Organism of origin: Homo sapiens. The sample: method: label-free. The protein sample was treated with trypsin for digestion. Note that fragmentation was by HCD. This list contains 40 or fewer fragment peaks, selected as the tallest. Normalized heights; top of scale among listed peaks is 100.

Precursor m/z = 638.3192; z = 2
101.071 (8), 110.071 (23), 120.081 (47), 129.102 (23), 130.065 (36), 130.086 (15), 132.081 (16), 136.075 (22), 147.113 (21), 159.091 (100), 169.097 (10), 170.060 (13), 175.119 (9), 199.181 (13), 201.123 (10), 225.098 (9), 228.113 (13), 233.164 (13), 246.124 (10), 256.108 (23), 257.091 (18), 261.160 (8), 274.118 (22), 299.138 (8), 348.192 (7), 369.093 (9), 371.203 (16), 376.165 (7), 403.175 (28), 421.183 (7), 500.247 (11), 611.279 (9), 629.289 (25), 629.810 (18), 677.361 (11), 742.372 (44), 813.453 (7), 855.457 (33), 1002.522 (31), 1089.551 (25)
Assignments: Imm-H 110.071, Imm-F 120.081, y_1-H2O 129.102, y_1-NH3 130.086, y_1 147.113, Imm-W 159.091, internal HS 225.098, internal FL-CO 233.164, a_2 246.124, b_2-H2O 256.108, internal FL 261.160, b_2 274.118, internal SFL 348.192, y_3 371.203, b_3-H2O 403.175, b_3 421.183, y_4 500.247, y_5-H2O 611.279, y_5 629.289, parent-NH3++ 629.810, y_6 742.372, y_7 855.457, y_8 1002.522, y_9 1089.551
Best match: WSFLLEEHSK (confidence 0.99)
Modifications: none; Molecular formula: C60H86N14O17; Cleavages seen: 8 of 9; From protein: SWI/SNF-related matrix-associated actin-dependent regulator of chromatin subfamily A-like protein 1 (SMARCAL1, Q9NZC9); Protein positions: 372-381; Taxon: Homo sapiens; Neutral mass: 1274.624 Da; Residues whose order the peaks leave open: H8-S9